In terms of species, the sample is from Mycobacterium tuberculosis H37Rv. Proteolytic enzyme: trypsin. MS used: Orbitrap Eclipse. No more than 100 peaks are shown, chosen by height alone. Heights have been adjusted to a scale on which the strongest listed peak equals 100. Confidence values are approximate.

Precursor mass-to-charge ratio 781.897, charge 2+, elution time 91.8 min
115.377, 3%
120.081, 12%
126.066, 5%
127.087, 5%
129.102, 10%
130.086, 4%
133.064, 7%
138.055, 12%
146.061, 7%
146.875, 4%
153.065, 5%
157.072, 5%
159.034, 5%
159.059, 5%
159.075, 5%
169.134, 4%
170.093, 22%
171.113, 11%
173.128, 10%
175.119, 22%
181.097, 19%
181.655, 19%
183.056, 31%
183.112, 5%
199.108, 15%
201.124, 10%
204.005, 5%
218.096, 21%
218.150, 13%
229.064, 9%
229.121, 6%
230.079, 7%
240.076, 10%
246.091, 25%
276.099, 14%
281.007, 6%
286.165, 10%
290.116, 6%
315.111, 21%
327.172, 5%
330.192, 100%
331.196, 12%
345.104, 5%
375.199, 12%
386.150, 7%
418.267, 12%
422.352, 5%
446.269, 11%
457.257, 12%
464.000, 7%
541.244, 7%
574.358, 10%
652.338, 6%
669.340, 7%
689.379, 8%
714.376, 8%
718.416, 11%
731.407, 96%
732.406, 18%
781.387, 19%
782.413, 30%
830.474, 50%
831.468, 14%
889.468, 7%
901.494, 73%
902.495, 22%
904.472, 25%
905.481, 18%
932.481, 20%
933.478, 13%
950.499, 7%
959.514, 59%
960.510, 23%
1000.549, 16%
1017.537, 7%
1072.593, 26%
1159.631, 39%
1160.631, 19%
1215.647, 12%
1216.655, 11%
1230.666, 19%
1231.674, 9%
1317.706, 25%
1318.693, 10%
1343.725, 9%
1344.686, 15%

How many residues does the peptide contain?
It contains 15 residues.

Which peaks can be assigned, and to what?
| m/z | ion |
|---|---|
| 731.41 | y7 |
| 959.51 | y9 |
| 830.47 | y8 |
| 1159.63 | y11 |
| 1072.59 | y10 |
| 246.09 | b2 |
| 1317.71 | y13 |
| 960.51 | y9 isotope |
| 175.12 | y1 |
| 218.10 | a2 |
| 315.11 | b3-H2O |
| 1230.67 | y12 |
| 1160.63 | y11 isotope |
| 732.41 | y7 isotope |
| 1231.67 | y12 isotope |
| 229.06 | b2-NH3 |
| 714.38 | y7-NH3 |
| 386.15 | b4-H2O |
| 290.12 | int MSA |

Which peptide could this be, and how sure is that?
{"NMSASLEVPTATSVR": 0.99}

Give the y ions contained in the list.
y1, y7, y8, y9, y10, y11, y12 and y13.